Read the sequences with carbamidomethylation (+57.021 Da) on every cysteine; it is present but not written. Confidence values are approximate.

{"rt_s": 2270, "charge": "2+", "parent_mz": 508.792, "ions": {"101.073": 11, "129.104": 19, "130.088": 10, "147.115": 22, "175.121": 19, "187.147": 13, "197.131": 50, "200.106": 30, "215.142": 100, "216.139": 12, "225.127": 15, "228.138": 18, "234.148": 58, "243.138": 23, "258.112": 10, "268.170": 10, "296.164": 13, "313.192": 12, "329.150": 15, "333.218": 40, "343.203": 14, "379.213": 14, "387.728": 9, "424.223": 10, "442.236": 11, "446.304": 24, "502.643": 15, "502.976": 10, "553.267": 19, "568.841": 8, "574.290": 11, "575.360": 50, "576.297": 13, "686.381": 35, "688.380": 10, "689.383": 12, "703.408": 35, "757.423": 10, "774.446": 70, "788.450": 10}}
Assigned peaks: 147.115: y1 +K; 234.148: y2 +S; 333.218: y3 +V; 446.304: y4 +I; 703.408: y6 +QE; 774.446: y7 +A; 387.728: y7++; 243.138: b2 +EL; 442.236: b4 +AQ; 129.104: y1-H2O; 130.088: y1-NH3; 216.139: y2-H2O; 686.381: y6-NH3; 343.203: y6-H2O++; 757.423: y7-NH3; 379.213: y7-NH3++; 225.127: b2-H2O; 296.164: b3-H2O; 424.223: b4-H2O; 553.267: b5-H2O; 215.142: a2; 200.106: int AQ; 258.112: int QE; 313.192: int LAQ; 329.150: int AQE; 101.073: immonium Q
Putative peptide: ELAQEIVSK
Confidence: confident
Modified residues: none
Monoisotopic mass: 1015.5550 Da
Explained intensity: 72%
Protein: Dihydroxyacetone kinase subunit DhaK (dhaK, A0AAW9KC19)
Species: Carnobacterium maltaromaticum
Residues whose order the peaks leave open: E1-L2

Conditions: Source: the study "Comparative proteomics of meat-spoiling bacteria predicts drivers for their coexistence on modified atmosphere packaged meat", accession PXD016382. Experimental condition: material: bacterial cells; medium: meat simulation medium; time: exponential growth phase. Peptides were produced with trypsin as the protease. For these measurements the instrument was Q Exactive HF-X and fragmentation was done by HCD.